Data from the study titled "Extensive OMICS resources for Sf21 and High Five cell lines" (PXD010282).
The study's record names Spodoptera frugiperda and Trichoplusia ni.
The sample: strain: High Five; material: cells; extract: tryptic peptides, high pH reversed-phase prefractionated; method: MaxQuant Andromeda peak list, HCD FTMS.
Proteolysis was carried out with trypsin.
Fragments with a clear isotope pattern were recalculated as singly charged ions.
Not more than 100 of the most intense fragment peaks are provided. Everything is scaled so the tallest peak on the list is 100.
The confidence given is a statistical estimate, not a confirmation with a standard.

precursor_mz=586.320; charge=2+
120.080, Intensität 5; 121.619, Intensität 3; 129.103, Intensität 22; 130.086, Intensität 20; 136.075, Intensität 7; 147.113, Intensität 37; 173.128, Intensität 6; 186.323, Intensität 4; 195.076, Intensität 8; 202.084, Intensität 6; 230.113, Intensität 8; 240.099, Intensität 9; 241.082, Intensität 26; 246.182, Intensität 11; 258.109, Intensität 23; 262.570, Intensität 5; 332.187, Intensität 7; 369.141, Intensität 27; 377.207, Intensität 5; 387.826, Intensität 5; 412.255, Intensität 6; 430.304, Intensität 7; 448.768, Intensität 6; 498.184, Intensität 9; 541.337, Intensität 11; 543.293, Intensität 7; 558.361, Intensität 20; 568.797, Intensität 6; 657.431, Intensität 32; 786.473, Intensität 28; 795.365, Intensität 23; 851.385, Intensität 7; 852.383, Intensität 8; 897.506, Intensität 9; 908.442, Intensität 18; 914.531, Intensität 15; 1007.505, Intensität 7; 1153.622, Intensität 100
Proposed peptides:
1. QEQEVQALVK [0.99]
Modified residues: none
Chemical formula: C50H86N14O18
Explained intensity: 65%
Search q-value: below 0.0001
Protein: Nesprin-1-like isoform X1 (LOC113497210, A0A7E5VVT2)
Residues the ladder does not order: Q1-E2, A7-L8
Peaks accounted for: 147.11: y1, 657.43: y6, 786.47: y7, 369.14: b3-NH3, 241.08: b2-NH3, 258.11: b2, 795.37: b7-H2O, 129.10: y1-H2O, 558.36: y5, 130.09: y1-NH3, 908.44: b8-H2O, 914.53: y8, 541.34: y5-NH3, 246.18: y2, 897.51: y8-NH3, 240.10: b2-H2O, 498.18: b4-NH3, 230.11: a2, 430.30: y4, 448.77: y8-H2O++, 412.26: int. VQAL